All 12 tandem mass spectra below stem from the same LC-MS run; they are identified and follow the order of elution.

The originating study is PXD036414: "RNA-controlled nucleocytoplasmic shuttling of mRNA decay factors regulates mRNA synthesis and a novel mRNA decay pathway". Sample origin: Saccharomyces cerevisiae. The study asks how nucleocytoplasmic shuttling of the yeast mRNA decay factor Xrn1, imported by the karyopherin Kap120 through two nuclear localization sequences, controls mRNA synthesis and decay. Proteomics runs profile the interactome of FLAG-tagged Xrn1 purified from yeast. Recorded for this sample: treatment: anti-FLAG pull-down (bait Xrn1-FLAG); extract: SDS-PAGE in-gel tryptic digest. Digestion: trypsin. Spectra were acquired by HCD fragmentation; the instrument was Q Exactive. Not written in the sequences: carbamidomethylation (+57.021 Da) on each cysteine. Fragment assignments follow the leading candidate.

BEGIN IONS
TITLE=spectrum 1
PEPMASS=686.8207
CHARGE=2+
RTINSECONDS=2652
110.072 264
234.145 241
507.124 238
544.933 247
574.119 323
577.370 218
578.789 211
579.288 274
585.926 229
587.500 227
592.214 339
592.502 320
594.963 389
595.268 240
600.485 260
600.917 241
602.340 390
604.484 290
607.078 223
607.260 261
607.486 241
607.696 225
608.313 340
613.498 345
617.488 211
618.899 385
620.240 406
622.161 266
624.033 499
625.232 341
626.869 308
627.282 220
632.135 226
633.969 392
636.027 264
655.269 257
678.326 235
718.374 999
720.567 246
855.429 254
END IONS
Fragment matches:
234.145: y2
718.374: y7
855.429: y8
578.789: y11^2
655.269: b6
110.072: imm(H)
579.288: y11^2 iso1
Top hit: TDETAHPTQSASK
Match probability: 90%
Modifications: none
Precursor neutral mass: 1371.627 Da

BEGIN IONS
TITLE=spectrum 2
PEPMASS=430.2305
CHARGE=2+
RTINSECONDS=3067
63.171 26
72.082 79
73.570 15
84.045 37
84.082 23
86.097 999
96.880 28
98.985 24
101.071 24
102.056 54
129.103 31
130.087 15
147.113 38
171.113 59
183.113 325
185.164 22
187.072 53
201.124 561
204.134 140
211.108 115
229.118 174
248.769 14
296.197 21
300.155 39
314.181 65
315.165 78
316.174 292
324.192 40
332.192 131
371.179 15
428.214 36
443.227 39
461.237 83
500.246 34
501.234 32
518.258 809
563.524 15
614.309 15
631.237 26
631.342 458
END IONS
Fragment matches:
147.113: y1
204.134: y2
332.192: y3
461.237: y4
518.258: y5
631.342: y6
316.174: y6^2
229.118: b2
129.103: y1-H2O
130.087: y1-NH3
314.181: y3-H2O
315.165: y3-NH3
443.227: y4-H2O
500.246: y5-H2O
501.234: y5-NH3
614.309: y6-NH3
211.108: b2-H2O
324.192: b3-H2O
102.056: a1
201.124: a2
171.113: int. LG
187.072: int. GE
300.155: int. LGE
428.214: int. LGEQ
72.082: imm(V)
84.045: imm(E-H2O)
84.082: imm(K-NH3)
86.097: imm(L/I)
101.071: imm(Q)
Top hit: EVLGEQGK
Match probability: 99%
Modifications: none
Precursor neutral mass: 858.446 Da

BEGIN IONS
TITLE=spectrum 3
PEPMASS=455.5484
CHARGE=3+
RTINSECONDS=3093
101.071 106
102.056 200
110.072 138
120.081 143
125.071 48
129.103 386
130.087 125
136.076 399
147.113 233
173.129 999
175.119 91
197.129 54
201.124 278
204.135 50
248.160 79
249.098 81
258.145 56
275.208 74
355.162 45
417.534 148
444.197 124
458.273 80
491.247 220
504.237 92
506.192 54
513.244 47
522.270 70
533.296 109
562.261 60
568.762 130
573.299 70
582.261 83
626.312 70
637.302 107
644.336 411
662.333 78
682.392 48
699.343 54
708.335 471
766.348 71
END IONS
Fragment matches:
147.113: y1
275.208: y2
533.296: y4
662.333: y5
513.244: y8^2
417.534: y10^3
129.103: y1-H2O
130.087: y1-NH3
258.145: y4-H2O^2
504.237: y8-H2O^2
568.762: y9-NH3^2
355.162: int. PQE
101.071: imm(Q)
102.056: imm(E)
136.076: imm(Y)
Top hit: NPQEAYEEEKK
Match probability: 99%
Modifications: none
Precursor neutral mass: 1363.623 Da

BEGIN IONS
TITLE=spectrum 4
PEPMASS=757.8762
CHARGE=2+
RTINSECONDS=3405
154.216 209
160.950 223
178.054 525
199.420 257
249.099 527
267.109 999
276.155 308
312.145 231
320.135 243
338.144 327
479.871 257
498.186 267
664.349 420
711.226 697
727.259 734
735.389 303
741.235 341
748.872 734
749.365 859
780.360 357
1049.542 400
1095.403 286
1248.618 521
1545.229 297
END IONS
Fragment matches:
276.155: y2
664.349: y6
735.389: y7
1049.542: y10
267.109: b2
338.144: b3
780.360: b7
249.099: b2-H2O
320.135: b3-H2O
748.872: precursor-H2O^2
749.365: precursor-NH3^2
Top hit: EHAQSNIASSTIEK
Match probability: 90%
Modifications: none
Precursor neutral mass: 1513.738 Da

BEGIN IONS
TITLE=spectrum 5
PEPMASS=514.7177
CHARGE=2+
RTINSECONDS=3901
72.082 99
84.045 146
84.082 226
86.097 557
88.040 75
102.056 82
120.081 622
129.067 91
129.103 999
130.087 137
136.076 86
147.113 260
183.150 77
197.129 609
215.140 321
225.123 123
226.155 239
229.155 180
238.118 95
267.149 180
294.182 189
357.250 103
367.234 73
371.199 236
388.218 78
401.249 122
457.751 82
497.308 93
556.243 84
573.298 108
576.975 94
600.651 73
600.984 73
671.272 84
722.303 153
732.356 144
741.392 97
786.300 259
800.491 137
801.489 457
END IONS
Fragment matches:
147.113: y1
294.182: y2
556.243: y4
671.272: y5
786.300: y6
129.103: y1-H2O
130.087: y1-NH3
722.303: y6-CH4SO
225.123: b2-H2O
102.056: a1
215.140: a2
84.045: imm(E-H2O)
84.082: imm(K-NH3)
86.097: imm(L/I)
88.040: imm(D)
120.081: imm(F)
Top hit: EIDDM[Oxidation]DFK
Match probability: 99%
Modifications: oxidation on M5
Precursor neutral mass: 1027.421 Da

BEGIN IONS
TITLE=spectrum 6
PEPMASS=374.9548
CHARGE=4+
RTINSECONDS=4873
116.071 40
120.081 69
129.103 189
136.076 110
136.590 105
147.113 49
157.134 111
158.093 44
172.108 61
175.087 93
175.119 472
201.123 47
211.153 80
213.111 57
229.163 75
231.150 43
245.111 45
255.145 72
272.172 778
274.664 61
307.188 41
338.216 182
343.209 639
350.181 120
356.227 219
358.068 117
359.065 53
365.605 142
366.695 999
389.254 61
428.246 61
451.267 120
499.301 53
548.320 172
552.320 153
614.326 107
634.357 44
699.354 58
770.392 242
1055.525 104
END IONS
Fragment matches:
175.119: y1
272.172: y2
136.590: y2^2
343.209: y3
172.108: y3^2
499.301: y5
614.326: y6
389.254: b3
552.320: b4
699.354: b5
350.181: b5^2
770.392: b6
1055.525: b9
158.093: y1-NH3
255.145: y2-NH3
120.081: imm(F)
136.076: imm(Y)
Top hit: KIFYM[Oxidation]AIDGVAPR
Match probability: 99%
Modifications: oxidation on M5
Precursor neutral mass: 1495.790 Da

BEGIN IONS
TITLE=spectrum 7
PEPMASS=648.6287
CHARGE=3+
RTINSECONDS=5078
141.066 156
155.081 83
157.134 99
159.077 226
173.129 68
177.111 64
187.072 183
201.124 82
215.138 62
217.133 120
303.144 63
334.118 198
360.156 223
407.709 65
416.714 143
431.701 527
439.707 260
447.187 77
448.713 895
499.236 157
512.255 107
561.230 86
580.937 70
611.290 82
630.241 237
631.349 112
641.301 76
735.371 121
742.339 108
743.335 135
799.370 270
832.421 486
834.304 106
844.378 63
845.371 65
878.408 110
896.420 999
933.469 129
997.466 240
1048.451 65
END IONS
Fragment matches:
512.255: y4
641.301: y5
742.339: y6
799.370: y7
896.420: y8
448.713: y8^2
997.466: y9
499.236: y9^2
187.072: b2
1048.451: b10
201.124: y2-NH3
735.371: y7-CH4SO
832.421: y8-CH4SO
878.408: y8-H2O
416.714: y8-CH4SO^2
439.707: y8-H2O^2
933.469: y9-CH4SO
159.077: a2
155.081: int. PG
215.138: int. IT
360.156: int. PFD
447.187: int. PFDS
561.230: int. PFDSN
Top hit: GEPFDSNSITPGTEFM[Oxidation]AK
Match probability: 90%
Modifications: oxidation on M16
Precursor neutral mass: 1942.864 Da

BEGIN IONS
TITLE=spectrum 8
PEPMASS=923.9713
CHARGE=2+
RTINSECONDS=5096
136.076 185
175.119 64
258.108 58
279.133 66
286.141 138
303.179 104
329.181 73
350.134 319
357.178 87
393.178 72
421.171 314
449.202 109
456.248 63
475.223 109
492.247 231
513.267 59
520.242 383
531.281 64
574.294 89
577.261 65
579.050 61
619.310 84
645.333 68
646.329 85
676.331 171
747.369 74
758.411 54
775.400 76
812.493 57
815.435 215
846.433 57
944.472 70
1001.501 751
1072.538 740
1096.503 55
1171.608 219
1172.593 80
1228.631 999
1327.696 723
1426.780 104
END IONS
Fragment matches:
175.119: y1
303.179: y2
531.281: y4
645.333: y5
758.411: y6
815.435: y7
944.472: y8
1001.501: y9
1072.538: y10
1171.608: y11
1228.631: y12
1327.696: y13
1426.780: y14
350.134: b3
421.171: b4
520.242: b5
619.310: b6
676.331: b7
775.400: b8
846.433: b9
492.247: y9-H2O^2
393.178: a4
258.108: int. EQ
286.141: int. DAV
357.178: int. VEQ
456.248: int. LNVE
136.076: imm(Y)
Top hit: YADAVVGVAGEGLNVEQR
Match probability: 99%
Modifications: none
Precursor neutral mass: 1845.928 Da

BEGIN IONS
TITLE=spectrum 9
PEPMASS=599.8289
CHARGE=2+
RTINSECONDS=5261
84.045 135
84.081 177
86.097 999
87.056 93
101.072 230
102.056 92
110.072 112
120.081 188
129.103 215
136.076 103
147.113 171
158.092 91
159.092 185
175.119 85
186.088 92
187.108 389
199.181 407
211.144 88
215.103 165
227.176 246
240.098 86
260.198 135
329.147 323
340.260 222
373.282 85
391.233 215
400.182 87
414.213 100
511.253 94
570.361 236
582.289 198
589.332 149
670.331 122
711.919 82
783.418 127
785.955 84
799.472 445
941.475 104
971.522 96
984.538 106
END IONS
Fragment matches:
147.113: y1
391.233: y3
589.332: y5
799.472: y7
984.538: y9
215.103: b2
329.147: b3
400.182: b4
129.103: y1-H2O
187.108: a2
158.092: int. NA-CO
186.088: int. NA
211.144: int. PL
84.081: imm(K-NH3)
86.097: imm(L/I)
87.056: imm(N)
120.081: imm(F)
Top hit: DVNAPLPTPFK
Match probability: 99%
Modifications: none
Precursor neutral mass: 1197.643 Da

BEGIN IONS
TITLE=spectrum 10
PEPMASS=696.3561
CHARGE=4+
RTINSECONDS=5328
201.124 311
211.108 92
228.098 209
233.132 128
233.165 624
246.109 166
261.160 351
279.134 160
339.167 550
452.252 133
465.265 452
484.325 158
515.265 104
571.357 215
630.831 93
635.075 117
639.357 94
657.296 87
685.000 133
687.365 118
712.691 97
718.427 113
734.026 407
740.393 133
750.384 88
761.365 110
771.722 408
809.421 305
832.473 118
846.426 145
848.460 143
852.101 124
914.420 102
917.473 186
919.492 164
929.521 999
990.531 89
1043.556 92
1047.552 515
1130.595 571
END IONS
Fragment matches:
630.831: y10^2
515.265: y13^3
685.000: y18^3
734.026: y19^3
771.722: y20^3
852.101: y22^3
211.108: b2-H2O
339.167: b3-H2O
452.252: b4-H2O
201.124: a2
Top hit: EVQIIFSGHEVPGEGEHKIM[Oxidation]NFIR
Match probability: 90%
Modifications: oxidation on M20
Precursor neutral mass: 2781.395 Da

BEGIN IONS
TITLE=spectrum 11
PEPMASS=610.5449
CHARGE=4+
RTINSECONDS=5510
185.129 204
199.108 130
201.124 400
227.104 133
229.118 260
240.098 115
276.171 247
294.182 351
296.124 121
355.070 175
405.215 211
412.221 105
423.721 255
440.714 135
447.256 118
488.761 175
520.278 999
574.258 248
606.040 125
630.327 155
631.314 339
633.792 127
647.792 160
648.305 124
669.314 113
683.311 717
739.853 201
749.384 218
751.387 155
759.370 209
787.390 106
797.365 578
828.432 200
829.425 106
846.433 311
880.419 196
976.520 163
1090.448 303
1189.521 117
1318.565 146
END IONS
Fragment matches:
294.182: y2
520.278: y4
749.384: y6
846.433: y7
423.721: y7^2
276.171: b2
405.215: b3
574.258: b9^2
647.792: b10^2
683.311: b11^2
739.853: b12^2
797.365: b13^2
630.327: y5-H2O
631.314: y5-NH3
828.432: y7-H2O
606.040: precursor-H2O^4
185.129: int. AI
199.108: int. PT
201.124: int. EV-CO
227.104: int. PE
229.118: int. EV
Top hit: FKEVFEDHDFAIDPTQPEFK
Match probability: 99%
Modifications: none
Precursor neutral mass: 2438.150 Da

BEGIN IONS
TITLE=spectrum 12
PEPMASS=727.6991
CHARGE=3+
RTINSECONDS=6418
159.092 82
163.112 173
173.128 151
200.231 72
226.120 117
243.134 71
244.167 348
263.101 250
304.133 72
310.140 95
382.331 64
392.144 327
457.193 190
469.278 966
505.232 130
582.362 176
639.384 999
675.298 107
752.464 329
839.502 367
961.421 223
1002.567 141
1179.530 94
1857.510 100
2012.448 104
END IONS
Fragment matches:
244.167: y2
469.278: y5
582.362: y6
639.384: y7
752.464: y8
839.502: y9
1002.567: y10
263.101: b2
392.144: b3
505.232: b4
961.421: b8
1179.530: b10
226.120: int. PGA
243.134: int. EL
457.193: int. PTEE
675.298: int. PTEEFA
Top hit: FDELPTEEFAYSLGLPGAPK
Match probability: 99%
Modifications: none
Precursor neutral mass: 2180.075 Da